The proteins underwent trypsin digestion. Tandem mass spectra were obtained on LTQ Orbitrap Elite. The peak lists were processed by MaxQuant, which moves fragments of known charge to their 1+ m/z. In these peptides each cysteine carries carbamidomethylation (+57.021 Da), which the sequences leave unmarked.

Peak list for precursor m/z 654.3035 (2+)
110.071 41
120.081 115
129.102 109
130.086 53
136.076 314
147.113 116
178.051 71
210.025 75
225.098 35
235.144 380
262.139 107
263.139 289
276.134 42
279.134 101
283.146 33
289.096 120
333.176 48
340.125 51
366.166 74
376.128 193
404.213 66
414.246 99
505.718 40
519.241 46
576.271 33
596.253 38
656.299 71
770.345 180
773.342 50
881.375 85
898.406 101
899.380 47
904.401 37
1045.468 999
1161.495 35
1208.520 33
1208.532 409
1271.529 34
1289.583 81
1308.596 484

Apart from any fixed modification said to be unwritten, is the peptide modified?
Nope.

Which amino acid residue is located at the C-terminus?
Lysine, written K.

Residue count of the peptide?
11 residues long.

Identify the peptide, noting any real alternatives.
VYFQNHDAADK, 99%

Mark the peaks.
- 110.071: imm(H)
- 120.081: imm(F)
- 129.102: y1-H2O
- 130.086: y1-NH3
- 136.076: imm(Y)
- 147.113: y1
- 235.144: a2
- 262.139: y2
- 263.139: b2
- 276.134: internal-FQ
- 333.176: y3
- 404.213: y4
- 519.241: y5
- 596.253: y10-NH3^2
- 656.299: y6
- 770.345: y7
- 881.375: y8-NH3
- 898.406: y8
- 904.401: b7
- 1045.468: y9
- 1161.495: b10
- 1208.532: y10

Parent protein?
Heterogeneous nuclear ribonucleoprotein A0 (HNRNPA0, Q13151), residues 144 to 154.